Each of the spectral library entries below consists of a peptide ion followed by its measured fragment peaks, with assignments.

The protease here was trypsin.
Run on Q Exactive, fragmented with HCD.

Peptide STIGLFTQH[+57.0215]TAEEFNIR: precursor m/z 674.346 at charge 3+
141.102 8
143.082 15
143.118 19
147.113 13
157.076 10
157.134 9
161.092 12 a2
169.098 9
169.134 9
171.077 10 b2-18
171.113 11
172.108 10
173.128 12
175.119 34 y1
185.071 15
185.165 11
186.088 9
187.144 12
189.087 19 b2
194.129 16
197.129 17
199.072 8
199.108 11
200.103 10
201.124 21
213.160 10
215.139 17
222.124 12
226.119 41
227.103 17
237.136 16
254.150 9
268.166 12
272.103 9
284.161 17 b3-18
288.203 8 y2
296.161 44
297.158 13
326.172 15
339.204 14
341.181 9 b4-18
359.195 10 b4
367.198 35
453.241 10
459.756 32
480.254 18
519.261 16
549.319 10 y4
567.325 8
574.334 13
575.313 11
575.808 16
587.286 16 y9^2
589.360 24
589.859 33
593.341 22
609.328 10
621.233 20
626.326 25
634.296 30
661.846 24
678.352 12 y5
690.383 21
692.409 20
701.841 29 y11^2
710.362 19
718.866 49
740.323 10
749.354 12
766.366 19 y12-18^2
766.889 17
767.380 11
775.381 63 y12^2
794.459 9
807.396 10 y6
811.373 23
821.449 12
831.466 9
831.918 19 y13^2
851.419 12 y14-18^2
860.427 100 y14^2
875.500 12
878.438 17 y7
889.417 27
905.475 24
910.426 12
916.968 34 y15^2
918.505 81
952.597 51
979.483 22 y8
1002.501 13
1019.562 16
1034.516 11
1037.513 15
1057.607 12
1103.550 8
1133.582 10
1144.643 13
1145.628 11
1173.567 17 y9
Certainty: highly likely

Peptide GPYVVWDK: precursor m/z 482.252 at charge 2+
70.066 92 imm P
71.050 6
72.082 54 imm V
74.061 19
84.045 10
84.081 24 imm K-17
85.029 8
86.097 87
96.875 10
101.072 6
102.056 5
104.053 14
110.072 10
120.081 100
127.087 98 a2
129.102 92 y1-18
130.086 13 y1-17
131.082 10
132.081 6
136.076 31 imm Y
143.118 16
147.113 28 y1
155.082 92 b2
157.133 15
158.093 5
159.079 13
159.092 12 imm W
169.134 5
171.113 8
171.149 9
173.129 6
175.119 35
177.102 26
185.129 7
185.165 10
187.144 9
197.128 7
199.144 7
201.123 8
205.098 13
217.137 41
233.129 7
235.108 11
235.144 12
244.129 10 y2-18
245.131 12
261.123 7
261.156 7
262.140 25 y2
263.103 8
272.124 13
286.153 6
288.135 8
288.203 13
290.150 11 a3
301.674 15
306.145 6
318.145 32 b3
332.193 8
347.148 13
351.208 5
362.207 6 int YVV
373.222 6
389.218 12
400.220 16
402.716 59
417.252 15
424.742 6
431.227 6
432.225 5
445.279 6
448.218 38 y3
449.706 9
451.268 7
453.740 20 y7^2
465.240 7
473.246 6 parent-18^2
473.747 10
531.288 8
544.799 5
546.289 43
547.290 45 y4
560.301 13
565.293 5
570.824 6
602.336 8
646.356 40 y5
648.350 6
648.854 18
659.374 15
693.356 29
707.374 15
719.351 32
760.419 10
799.427 5
804.423 10
808.386 22
809.415 46 y6
817.440 18
832.431 6
Certainty: almost certain

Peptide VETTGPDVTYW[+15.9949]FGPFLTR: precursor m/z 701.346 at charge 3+
147.113 15
173.129 9
175.087 19
175.120 28 y1
183.150 10
185.092 10 int PD-28
185.165 31
189.087 11
199.071 12
201.124 47 a2
204.135 13
211.144 13
213.087 11 int PD
213.160 35
215.139 9 int LT
217.082 17
229.118 51 b2
237.124 12
256.202 27
276.167 9 y2
284.162 9
284.198 13
304.145 9
312.156 35 b3-18
312.230 14
317.188 16 y5^2
330.166 12 b3
366.145 10 int YW[+15.9949]
376.187 15
389.251 9 y3
413.203 9 b4-18
441.714 8
442.224 10
452.214 9
470.226 11 b5-18
484.748 12
511.267 50 y8-18^2
531.327 18
536.319 10 y4
546.790 21
553.265 11
559.344 9
567.277 8 b6-18
572.288 8
581.303 21
587.302 10
632.378 13
633.376 47 y5
642.798 11
651.345 9
673.361 11 y6-17
675.340 8
683.344 9
690.395 100 y6
695.349 9 parent-18^3
699.335 15
703.415 19
704.408 11
709.390 10
722.414 20
754.439 8
755.882 8
774.448 19
775.463 16
778.369 10
781.374 11 b8-18
782.378 17
795.395 18
795.886 9
799.383 12 b8
809.419 10
813.401 9
813.892 10
820.434 12 y7-17
837.463 85 y7
845.474 9
864.415 8
882.418 19 b9-18
886.933 10 y15^2
887.438 17 y15^2 M+1
891.464 11
893.388 12
900.428 8 b9
908.486 21
968.486 42
973.517 11
995.521 11
1005.509 11
1006.499 13
1009.529 10
1021.524 33 y8-18
1039.536 37 y8
1042.578 9
1096.567 11
1120.588 29
1169.560 10
1202.599 18 y9
1284.582 12
1285.615 8
1303.658 17 y10
Certainty: highly likely